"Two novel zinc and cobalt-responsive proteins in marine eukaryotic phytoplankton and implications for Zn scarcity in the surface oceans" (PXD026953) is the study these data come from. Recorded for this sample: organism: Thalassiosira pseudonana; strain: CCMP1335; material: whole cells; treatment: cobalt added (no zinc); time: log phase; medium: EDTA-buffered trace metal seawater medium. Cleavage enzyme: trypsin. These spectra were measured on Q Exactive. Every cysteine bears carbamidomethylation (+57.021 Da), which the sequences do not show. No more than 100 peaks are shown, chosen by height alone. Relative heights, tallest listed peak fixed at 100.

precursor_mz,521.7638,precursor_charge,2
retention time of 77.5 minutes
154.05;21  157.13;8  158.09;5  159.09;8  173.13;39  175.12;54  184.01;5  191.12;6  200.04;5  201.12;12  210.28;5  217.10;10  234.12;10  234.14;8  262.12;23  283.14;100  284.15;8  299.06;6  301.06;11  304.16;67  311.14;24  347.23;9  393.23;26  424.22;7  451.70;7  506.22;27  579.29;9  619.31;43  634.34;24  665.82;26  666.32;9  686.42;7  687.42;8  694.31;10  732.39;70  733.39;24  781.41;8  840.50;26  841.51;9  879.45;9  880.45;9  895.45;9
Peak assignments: 175.12 [y1+], 304.16 [y2+], 506.22 [y4+], 619.31 [y5+], 732.39 [y6+], 879.45 [y7+], 311.14 [b2+], 424.22 [b3+], 158.09 [y1-NH3+], 283.14 [a2+], 173.13 [int(LS-CO)], 201.12 [int(LS)], 284.15 [a2+ 13C], 733.39 [y6+ 13C], 880.45 [y7+ 13C]
Possible sequences:
1. YFLLSDER (confident)
PTMs: none
Theoretical neutral mass: 1041.5131 Da
Precursor error: -0.1 ppm
Share of listed intensity explained: 61%
Bonds covered: 6 of 7
Order taken from the database: S5-D6